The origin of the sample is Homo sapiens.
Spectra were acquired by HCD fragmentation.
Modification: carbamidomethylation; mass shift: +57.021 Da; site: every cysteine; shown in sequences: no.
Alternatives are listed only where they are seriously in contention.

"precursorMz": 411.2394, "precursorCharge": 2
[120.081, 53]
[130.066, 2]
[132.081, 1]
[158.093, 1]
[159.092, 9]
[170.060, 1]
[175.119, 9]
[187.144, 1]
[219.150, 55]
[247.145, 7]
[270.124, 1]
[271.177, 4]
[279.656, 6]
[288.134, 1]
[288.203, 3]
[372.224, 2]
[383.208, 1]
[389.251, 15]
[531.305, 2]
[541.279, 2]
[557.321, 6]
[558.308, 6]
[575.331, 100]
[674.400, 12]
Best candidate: FVWTLR
Posterior probability: 0.99
Mods: none
Elemental formula: C41H60N10O8
Monoisotopic mass: 820.4596 Da
Observed mass: 820.464 Da
Peak assignments: F immonium (120.081), y1-NH3 (158.093), W immonium (159.092), y1 (175.119), a2 (219.150), b2 (247.145), internal WT-H2O (270.124), y2-NH3 (271.177), y4-NH3 2+ (279.656), internal WT (288.134), y2 (288.203), y3-NH3 (372.224), y3 (389.251), y4-H2O (557.321), y4-NH3 (558.308), y4 (575.331), y5 (674.400)